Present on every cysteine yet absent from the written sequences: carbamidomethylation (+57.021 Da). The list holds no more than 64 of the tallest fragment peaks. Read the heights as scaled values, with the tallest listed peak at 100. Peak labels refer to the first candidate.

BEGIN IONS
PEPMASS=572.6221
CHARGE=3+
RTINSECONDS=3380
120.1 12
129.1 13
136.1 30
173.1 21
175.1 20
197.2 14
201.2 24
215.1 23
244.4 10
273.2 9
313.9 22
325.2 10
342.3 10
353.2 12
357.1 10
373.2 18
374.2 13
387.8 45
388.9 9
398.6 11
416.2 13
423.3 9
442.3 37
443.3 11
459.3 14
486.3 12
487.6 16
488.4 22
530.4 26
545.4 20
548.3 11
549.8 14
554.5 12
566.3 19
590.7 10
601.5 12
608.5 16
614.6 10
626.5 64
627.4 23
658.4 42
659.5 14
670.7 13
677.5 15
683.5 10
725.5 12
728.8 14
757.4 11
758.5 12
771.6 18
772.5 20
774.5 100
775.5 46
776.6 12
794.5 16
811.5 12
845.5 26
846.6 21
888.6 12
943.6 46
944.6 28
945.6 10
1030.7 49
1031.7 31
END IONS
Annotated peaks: immonium F = 120.1, y1 = 175.1, y6(2+) = 387.8, y7(2+) = 423.3, y3-NH3 = 442.3, y3-NH3 13C = 443.3, y3 = 459.3, y4 = 530.4, b5 = 601.5, b6 = 658.4, b6 13C = 659.5, y5 = 677.5, b14(2+) = 771.6, b7 = 772.5, y6 = 774.5, y6 13C = 775.5, y7 = 845.5
Peptide candidates: {"ELQETGNVAPFAFHR": 0.99}
Elemental formula: C77H114N22O23 | Theoretical neutral mass: 1714.8427 Da | Intensity explained: 36% | Cleavages seen: 9 of 14 | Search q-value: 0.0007 | Protein match: Transmembrane protein (TGME49_225320, S8GF26) | Position in protein: 264-278 | Taxon: Toxoplasma gondii | Stretches of unproven order: E1-T5, F13-H14

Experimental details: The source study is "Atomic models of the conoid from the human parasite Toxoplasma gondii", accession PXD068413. The sample was sourced from Toxoplasma gondii. Enzyme used for proteolysis: trypsin. Instrument: Orbitrap Eclipse. Fragment masses are of low resolution, good to about 0.5 m/z.